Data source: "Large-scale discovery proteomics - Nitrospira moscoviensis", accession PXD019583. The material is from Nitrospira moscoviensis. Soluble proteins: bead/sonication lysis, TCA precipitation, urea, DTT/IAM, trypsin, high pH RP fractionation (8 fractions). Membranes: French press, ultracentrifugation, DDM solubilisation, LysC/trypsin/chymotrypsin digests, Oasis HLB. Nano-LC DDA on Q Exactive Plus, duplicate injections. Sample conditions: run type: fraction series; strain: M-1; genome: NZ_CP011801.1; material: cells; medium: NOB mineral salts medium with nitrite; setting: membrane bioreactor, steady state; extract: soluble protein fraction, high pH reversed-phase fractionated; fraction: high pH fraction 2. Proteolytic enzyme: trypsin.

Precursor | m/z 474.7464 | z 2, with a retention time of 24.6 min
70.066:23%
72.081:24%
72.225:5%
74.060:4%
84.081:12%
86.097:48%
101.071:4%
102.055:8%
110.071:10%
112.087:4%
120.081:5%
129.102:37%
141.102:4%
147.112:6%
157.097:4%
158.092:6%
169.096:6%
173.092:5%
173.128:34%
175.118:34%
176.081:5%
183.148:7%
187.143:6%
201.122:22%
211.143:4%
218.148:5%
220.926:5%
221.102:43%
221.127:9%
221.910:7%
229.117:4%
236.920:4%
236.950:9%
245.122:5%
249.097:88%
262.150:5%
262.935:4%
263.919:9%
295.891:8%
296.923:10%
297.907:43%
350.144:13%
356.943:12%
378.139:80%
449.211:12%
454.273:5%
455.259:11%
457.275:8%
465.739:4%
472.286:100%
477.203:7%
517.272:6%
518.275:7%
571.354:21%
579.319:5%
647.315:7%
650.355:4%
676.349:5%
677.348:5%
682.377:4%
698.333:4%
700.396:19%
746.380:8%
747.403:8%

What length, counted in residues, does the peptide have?
8 residues.

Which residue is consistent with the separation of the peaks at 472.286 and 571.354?
Spacing 99.068 -> valine (V), residue mass 99.068.

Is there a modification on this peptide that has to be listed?
Yes. Mods: cyclisation to pyroglutamate on the N-terminus.

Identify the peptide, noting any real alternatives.
#1 (pyro)-QHEVPLSR	99%

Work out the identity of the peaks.
imm(P) 70.07, imm(V) 72.08, imm(L/I) 86.10, imm(Q) 101.07, imm(E) 102.06, imm(H) 110.07, imm(R-NH3) 112.09, y1-NH3 158.09, internal LS-CO 173.13, y1 175.12, internal PL-CO 183.15, internal LS 201.12, internal PL 211.14, a2 221.10, internal EV 229.12, y2-NH3 245.12, b2 249.10, y2 262.15, a3 350.14, b3 378.14, a4 449.21, y4-H2O 454.27, y4-NH3 455.26, precursor-H2O 2+ 465.74, y4 472.29, b4 477.20, y5 571.35, y6 700.40

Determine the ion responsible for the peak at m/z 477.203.
m/z 477.203 is labelled b4, which refers to the first 4 residues (QHEV), charge 1+.